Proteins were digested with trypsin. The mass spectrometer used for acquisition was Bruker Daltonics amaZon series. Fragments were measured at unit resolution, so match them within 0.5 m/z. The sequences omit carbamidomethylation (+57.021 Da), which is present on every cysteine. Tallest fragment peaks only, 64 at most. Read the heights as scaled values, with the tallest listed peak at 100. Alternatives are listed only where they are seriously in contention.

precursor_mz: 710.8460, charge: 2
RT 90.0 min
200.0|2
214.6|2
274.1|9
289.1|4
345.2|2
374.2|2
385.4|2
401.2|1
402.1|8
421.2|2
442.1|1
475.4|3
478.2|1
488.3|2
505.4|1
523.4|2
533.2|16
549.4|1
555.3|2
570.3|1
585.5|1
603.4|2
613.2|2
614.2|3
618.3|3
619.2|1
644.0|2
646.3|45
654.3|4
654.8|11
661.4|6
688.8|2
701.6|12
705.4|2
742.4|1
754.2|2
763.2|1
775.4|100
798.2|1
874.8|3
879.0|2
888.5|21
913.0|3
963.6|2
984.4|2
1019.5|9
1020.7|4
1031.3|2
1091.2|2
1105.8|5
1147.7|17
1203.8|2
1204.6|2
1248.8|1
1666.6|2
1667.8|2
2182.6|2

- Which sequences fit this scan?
  * LCGAMIPEEMAAK - 99%

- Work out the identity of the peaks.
  y3: 289.1
y7: 775.4
y8: 888.5
y9: 1019.5
y11: 1147.7
y12++: 654.8
b2: 274.1
b4: 402.1
b5: 533.2
b6: 646.3
y6-NH3: 661.4
a4: 374.2
a6: 618.3
prec-H2O++: 701.6
y9 isotope: 1020.7

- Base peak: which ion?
  m/z 775.4 is labelled y7, which refers to the last 7 residues (PEEMAAK), charge 1+.

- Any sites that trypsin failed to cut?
  No missed sites.

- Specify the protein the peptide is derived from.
  Methylenetetrahydrofolate reductase (metF, A0A975GSR5), residues 221 to 233.

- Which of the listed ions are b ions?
  b2, b4, b5 and b6.